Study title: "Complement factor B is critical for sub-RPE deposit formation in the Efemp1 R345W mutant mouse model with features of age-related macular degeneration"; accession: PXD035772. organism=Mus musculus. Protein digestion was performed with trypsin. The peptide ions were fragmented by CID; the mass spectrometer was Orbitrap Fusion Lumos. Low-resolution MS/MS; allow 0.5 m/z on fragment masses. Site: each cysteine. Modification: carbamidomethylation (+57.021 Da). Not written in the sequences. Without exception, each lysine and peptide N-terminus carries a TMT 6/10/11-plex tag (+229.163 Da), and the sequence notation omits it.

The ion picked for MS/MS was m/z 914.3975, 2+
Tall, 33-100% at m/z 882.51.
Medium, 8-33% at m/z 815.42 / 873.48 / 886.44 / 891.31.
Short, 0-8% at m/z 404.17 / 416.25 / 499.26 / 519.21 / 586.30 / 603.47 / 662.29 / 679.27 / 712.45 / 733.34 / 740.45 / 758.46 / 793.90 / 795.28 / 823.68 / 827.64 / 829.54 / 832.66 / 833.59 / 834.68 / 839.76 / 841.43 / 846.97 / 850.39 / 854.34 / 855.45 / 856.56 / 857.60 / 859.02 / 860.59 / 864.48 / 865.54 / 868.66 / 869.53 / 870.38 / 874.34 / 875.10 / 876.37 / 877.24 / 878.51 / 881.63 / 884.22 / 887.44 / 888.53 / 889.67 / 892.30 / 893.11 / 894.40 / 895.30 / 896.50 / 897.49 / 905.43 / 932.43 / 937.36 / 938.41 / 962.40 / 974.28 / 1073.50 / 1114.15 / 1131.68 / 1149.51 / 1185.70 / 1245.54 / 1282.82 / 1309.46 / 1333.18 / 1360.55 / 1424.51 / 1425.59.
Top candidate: CECPN(deam)GM(ox)TLDATGR [tentative, 60%]
Fragment ions: b5+ (891.31), b5-H2O+ (873.48), y9+ (937.36), b10+ (1424.51), y4+ (404.17), b5+ 13C (892.30), b3+ (679.27), parent-H2O++ (905.43), b10+ 13C (1425.59), y9+ 13C (938.41)